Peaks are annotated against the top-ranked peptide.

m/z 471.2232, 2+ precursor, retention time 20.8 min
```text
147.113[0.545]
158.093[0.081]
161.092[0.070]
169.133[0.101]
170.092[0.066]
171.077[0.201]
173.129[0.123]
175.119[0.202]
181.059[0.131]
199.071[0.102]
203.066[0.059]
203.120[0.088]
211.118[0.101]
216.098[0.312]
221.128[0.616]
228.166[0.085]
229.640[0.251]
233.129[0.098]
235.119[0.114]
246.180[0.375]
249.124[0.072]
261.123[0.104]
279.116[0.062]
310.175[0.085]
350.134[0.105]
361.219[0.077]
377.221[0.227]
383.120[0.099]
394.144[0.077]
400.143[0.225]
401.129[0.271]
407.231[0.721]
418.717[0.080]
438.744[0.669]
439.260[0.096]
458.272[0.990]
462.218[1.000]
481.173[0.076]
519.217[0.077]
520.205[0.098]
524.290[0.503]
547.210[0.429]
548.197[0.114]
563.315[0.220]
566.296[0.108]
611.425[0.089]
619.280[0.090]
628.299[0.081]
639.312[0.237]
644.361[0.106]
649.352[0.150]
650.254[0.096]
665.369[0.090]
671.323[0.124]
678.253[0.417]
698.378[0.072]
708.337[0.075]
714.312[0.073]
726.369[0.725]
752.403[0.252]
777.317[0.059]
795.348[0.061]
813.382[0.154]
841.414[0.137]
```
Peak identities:
- y1, 147.113
- b2-NH3, 199.071
- b2, 216.098
- y2, 246.180
- int. SDF, 350.134
- y3, 377.221
- int. DFM, 394.144
- b4-H2O, 400.143
- b4-NH3, 401.129
- precursor-H2O²⁺, 462.218
- int. SDFM, 481.173
- y4, 524.290
- b5-H2O, 547.210
- b5-NH3, 548.197
- y5, 639.312
- b6-H2O, 678.253
- y6-H2O, 708.337
- b7-H2O, 777.317
- y7, 813.382
Suggested sequence: QSSDFMVK
Estimated confidence: 99%
Chemical formula: C40H64N10O14S
Calculated monoisotopic mass: 940.4324 Da
Precursor mass error: -0.6 ppm
Matched intensity: 40%
Residues whose order the peaks leave open: none

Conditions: The material is from Arabidopsis thaliana. Arabidopsis cell cultures expressing GSrhino-tagged baits; GSrhino affinity pull-down, on-bead tryptic digestion; LC-MS/MS on Q Exactive; NSAF-based filtering against a control AP-MS dataset. Sample conditions: material: cell suspension culture; extract: GSrhino affinity purification, on-bead digest. Proteins were cut into peptides with trypsin. The experiment used Q Exactive as its mass spectrometer.